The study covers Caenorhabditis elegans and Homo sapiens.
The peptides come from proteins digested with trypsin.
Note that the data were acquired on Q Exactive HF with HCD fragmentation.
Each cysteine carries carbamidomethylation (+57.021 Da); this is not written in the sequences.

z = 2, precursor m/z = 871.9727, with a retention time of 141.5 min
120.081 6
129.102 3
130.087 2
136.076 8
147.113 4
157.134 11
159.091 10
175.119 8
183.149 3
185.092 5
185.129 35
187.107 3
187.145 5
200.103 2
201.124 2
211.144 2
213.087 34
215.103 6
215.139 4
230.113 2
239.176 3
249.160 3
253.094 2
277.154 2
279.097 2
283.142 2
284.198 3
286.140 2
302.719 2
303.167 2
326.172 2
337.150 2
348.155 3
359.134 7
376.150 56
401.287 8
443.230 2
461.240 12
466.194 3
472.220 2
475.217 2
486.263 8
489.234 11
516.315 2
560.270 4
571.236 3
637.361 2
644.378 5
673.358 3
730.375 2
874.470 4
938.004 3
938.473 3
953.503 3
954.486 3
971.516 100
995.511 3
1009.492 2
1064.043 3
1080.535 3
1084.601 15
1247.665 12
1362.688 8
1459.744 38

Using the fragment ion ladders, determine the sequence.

With m/z 871.9727 and charge 2+, the precursor has a neutral mass of 1741.931 Da.

y series (read from the C-terminus; start 19.018, water plus a proton):
y1 175.119: +156.101 = R
y3 401.287: +226.168 = a mass that would fit L/I + L/I
y4 516.315: +115.028 = D
y5 644.378: +128.063 = Q
y7 874.470: +230.092 = a gap that may be E + T, or M + V (this step gives no order)
y8 971.516: +97.046 = P
y9 1084.601: +113.085 = L/I
y10 1247.665: +163.064 = Y
y11 1362.688: +115.023 = D
y12 1459.744: +97.056 = P
Remainder from the last y ion to MH+: 283.19 = residues left unassigned

The b-ion series, read from the N-terminus, with a start of 1.007 (one proton):
b2 185.129: +184.122 = a gap that may be A + L/I (this step gives no order)
b3 284.198: +99.069 = V

Reading, N- to C-terminus: <184.122>VPDYLP<230.092>QD<226.168>R (unresolved stretches are given as masses). L is written for L/I.

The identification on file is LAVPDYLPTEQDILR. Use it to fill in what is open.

184.122 = LA (calculated 184.121)
230.092 = TE (calculated 230.090)
226.168 = IL (calculated 226.168)
Total: 1741.925 Da calculated, 1741.931 Da from the precursor.

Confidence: 0.99
Fragment annotation: 971.52 -> y8, 376.15 -> int PDY, 1459.74 -> y12, 185.13 -> b2, 213.09 -> int PD, 1084.60 -> y9, 1247.67 -> y10, 489.23 -> int PDYL, 157.13 -> a2, 175.12 -> y1, 1362.69 -> y11, 136.08 -> immonium Y, 401.29 -> y3, 486.26 -> y8++, 644.38 -> y5, 185.09 -> int PD-CO, 874.47 -> y7, 953.50 -> y8-H2O, 284.20 -> b3, 249.16 -> int YL-CO, 183.15 -> int LP-CO, 954.49 -> y8-NH3, 571.24 -> int PTEQD, 475.22 -> int VPDY, 516.32 -> y4, 279.10 -> int DY, 730.38 -> y12++, 211.14 -> int LP, 277.15 -> int YL